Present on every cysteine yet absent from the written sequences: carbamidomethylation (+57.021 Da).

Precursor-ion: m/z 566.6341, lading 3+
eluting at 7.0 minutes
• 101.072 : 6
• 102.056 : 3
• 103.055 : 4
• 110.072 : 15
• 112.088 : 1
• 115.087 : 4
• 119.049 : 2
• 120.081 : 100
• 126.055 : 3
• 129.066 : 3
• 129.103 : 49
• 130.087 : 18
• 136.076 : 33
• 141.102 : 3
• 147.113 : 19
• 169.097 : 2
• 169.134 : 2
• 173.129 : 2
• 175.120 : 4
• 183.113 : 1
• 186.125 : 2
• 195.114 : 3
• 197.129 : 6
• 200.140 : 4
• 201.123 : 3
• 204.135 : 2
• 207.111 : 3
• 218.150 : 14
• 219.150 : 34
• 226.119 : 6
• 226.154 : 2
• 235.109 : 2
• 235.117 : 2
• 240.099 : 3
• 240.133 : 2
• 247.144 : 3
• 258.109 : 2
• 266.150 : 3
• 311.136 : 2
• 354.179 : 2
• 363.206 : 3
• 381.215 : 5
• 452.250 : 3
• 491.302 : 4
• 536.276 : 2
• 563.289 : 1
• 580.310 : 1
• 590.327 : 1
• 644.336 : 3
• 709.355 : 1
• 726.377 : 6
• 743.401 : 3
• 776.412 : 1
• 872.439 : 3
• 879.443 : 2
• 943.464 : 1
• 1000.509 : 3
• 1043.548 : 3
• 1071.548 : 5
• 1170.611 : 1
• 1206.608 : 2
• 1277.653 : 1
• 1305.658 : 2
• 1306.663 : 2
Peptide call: FVKERTEVEQAYAK
Certainty: 99%
Calculated mass: 1696.8784 Da
Precursor error: +1.2 ppm
From protein: Cdc42-interacting protein 4 (TRIP10, Q15642)
Protein positions: 31-44
Protein's organism: Homo sapiens
Measured neutral mass: 1696.880 Da
Order not shown by the fragments: F1-V2, K3-V8
Peak assignments:
• 101.072 : 6 (Q immonium)
• 102.056 : 3 (E immonium)
• 103.055 : 4 (?)
• 110.072 : 15 (?)
• 112.088 : 1 (R-NH3 immonium)
• 115.087 : 4 (?)
• 119.049 : 2 (?)
• 120.081 : 100 (F immonium)
• 126.055 : 3 (?)
• 129.066 : 3 (?)
• 129.103 : 49 (y(1)-H2O)
• 130.087 : 18 (y(1)-NH3)
• 136.076 : 33 (Y immonium)
• 141.102 : 3 (?)
• 147.113 : 19 (y(1))
• 169.097 : 2 (?)
• 169.134 : 2 (?)
• 173.129 : 2 (?)
• 175.120 : 4 (?)
• 183.113 : 1 (?)
• 186.125 : 2 (?)
• 195.114 : 3 (?)
• 197.129 : 6 (?)
• 200.140 : 4 (y(2)-H2O)
• 201.123 : 3 (y(2)-NH3)
• 204.135 : 2 (?)
• 207.111 : 3 (?)
• 218.150 : 14 (y(2))
• 219.150 : 34 (a(2))
• 226.119 : 6 (?)
• 226.154 : 2 (?)
• 235.109 : 2 (internal-AY)
• 235.117 : 2 (?)
• 240.099 : 3 (internal-EQ-H2O)
• 240.133 : 2 (?)
• 247.144 : 3 (b(2))
• 258.109 : 2 (internal-EQ)
• 266.150 : 3 (?)
• 311.136 : 2 (?)
• 354.179 : 2 (?)
• 363.206 : 3 (y(3)-H2O)
• 381.215 : 5 (y(3))
• 452.250 : 3 (y(4))
• 491.302 : 4 (?)
• 536.276 : 2 (?)
• 563.289 : 1 (y(5)-NH3)
• 580.310 : 1 (y(5))
• 590.327 : 1 (?)
• 644.336 : 3 (?)
• 709.355 : 1 (y(6))
• 726.377 : 6 (y(12)++)
• 743.401 : 3 (?)
• 776.412 : 1 (?)
• 872.439 : 3 (?)
• 879.443 : 2 (?)
• 943.464 : 1 (?)
• 1000.509 : 3 (?)
• 1043.548 : 3 (?)
• 1071.548 : 5 (?)
• 1170.611 : 1 (?)
• 1206.608 : 2 (?)
• 1277.653 : 1 (?)
• 1305.658 : 2 (y(11)-H2O)
• 1306.663 : 2 (y(11)-H2O M+1)

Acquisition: The analysed material came from Homo sapiens. Experimental condition: strain: HUVEC (primary human umbilical vein endothelial cells); material: endothelial cells; extract: cytoplasmic protein fraction; treatment: untreated control; method: Q Exactive, data-dependent acquisition, label-free. Protein digestion was performed with trypsin. Tandem mass spectra were obtained by HCD.